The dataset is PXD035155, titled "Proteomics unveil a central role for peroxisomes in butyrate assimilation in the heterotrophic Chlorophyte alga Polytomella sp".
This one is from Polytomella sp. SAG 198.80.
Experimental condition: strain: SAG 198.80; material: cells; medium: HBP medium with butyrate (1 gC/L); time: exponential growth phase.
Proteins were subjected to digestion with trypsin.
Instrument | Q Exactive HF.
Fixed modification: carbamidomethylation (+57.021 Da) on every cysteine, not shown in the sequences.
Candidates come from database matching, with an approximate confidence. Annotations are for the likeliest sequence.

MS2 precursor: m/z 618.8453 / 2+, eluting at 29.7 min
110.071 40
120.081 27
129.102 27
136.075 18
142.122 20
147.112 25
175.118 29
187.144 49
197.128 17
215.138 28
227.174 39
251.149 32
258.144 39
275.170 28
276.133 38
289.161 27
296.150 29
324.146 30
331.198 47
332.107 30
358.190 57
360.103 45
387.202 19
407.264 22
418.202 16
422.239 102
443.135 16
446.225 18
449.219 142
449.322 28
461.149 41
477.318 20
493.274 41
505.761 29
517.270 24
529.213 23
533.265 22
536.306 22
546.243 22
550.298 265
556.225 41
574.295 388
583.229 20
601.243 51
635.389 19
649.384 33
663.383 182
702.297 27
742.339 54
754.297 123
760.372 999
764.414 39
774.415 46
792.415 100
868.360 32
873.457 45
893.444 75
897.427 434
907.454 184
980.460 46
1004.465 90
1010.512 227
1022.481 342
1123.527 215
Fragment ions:
y1 175.118
y3 289.161
y4 418.202
y5 517.270
y6 574.295
y7 760.372
y8 897.427
y8^2 449.219
y9 1010.512
y9^2 505.761
b2 227.174
b4 477.318
a4 449.322
internal LH 251.149
internal HW-28 296.150
internal HW 324.146
imm H 110.071
Candidate: LLLHWGVEGGR - almost certain, 99%
Modifications: none; Chemical formula: C57H89N17O14; Theoretical neutral mass: 1235.6775 Da; Error: -1.2 ppm; Matched intensity: 47%; Bonds covered: 8 of 10; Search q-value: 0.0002